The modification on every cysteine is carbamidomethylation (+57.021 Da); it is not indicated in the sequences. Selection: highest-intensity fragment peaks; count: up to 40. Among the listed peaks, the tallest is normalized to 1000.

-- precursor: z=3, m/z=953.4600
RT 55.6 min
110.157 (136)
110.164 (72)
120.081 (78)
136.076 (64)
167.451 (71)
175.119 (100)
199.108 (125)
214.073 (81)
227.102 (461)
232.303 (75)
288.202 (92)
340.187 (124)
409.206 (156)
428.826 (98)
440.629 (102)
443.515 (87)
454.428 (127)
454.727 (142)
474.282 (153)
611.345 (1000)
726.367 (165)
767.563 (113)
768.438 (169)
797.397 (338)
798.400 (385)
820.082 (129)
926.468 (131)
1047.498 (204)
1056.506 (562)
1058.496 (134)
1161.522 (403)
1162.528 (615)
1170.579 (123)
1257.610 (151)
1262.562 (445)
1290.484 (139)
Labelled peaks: 175.119 -> y1 +R, 288.202 -> y2 +L, 474.282 -> y3 +W, 611.345 -> y4 +H, 726.367 -> y5 +D, 797.397 -> y6 +A, 1056.506 -> y8 +MQ, 798.400 -> y13²⁺, 1161.522 -> b9, 1262.562 -> b10 +T, 454.727 -> y7-NH3²⁺, 199.108 -> int. TP, 227.102 -> int. PE, 340.187 -> int. PEL, 120.081 -> imm F, 136.076 -> imm Y, 1162.528 -> b9+i
Putative IDs:
#1 VTFRDTYYDTPELSLMQADHWLR picked at isotope +1 - 90%
Chemical formula: C129H189N33O39S; Theoretical neutral mass: 2856.3541 Da; Matched intensity: 70%; Order taken from the database: V1-D9, P11-L15, M16-Q17

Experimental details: Source species: Homo sapiens. Proteins were subjected to digestion with trypsin. How were the ions fragmented? By HCD.